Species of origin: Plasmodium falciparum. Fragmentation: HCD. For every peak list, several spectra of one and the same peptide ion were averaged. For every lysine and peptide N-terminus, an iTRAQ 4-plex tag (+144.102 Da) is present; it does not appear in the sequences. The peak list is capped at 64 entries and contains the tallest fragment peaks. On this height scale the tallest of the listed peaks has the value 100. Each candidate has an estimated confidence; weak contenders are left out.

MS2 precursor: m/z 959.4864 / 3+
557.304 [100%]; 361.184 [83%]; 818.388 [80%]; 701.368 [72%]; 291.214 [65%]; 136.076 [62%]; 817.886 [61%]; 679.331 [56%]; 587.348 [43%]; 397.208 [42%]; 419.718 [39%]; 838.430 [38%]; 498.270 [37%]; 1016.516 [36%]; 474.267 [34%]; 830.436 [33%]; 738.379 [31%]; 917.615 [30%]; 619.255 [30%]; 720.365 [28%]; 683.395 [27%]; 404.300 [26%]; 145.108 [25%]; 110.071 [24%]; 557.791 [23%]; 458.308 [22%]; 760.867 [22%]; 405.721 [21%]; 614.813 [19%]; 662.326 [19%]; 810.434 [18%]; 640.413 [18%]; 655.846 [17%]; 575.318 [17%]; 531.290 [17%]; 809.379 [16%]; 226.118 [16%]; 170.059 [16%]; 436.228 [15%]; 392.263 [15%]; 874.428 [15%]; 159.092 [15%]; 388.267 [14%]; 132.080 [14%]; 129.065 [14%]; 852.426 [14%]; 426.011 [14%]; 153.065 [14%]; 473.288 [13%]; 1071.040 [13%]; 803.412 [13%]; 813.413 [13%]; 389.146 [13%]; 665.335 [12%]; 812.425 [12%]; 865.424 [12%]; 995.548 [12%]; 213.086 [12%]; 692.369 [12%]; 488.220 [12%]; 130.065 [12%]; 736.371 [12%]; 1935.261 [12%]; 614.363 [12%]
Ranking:
  ISQNNHIYNEYNILWQDELLGR (near certain, 99%)
PTMs: only the fixed ones
Molecular formula: C126[13C]3H194N35[15N]O39
Peak labels:
818.388  b12(2+) iso1
701.368  b5
136.076  immonium Y
817.886  b12(2+)
679.331  b10(2+)
419.718  b6(2+)
838.430  b6
1016.516  y8
830.436  y7
145.108  intact tag
110.071  immonium H
557.791  b8(2+)
458.308  y4
760.867  b11(2+)
614.813  b9(2+)
810.434  a6
809.379  b12-17(2+)
874.428  b13(2+)
159.092  immonium W
473.288  b3
813.413  y7-17
812.425  y7-18
865.424  b13-18(2+)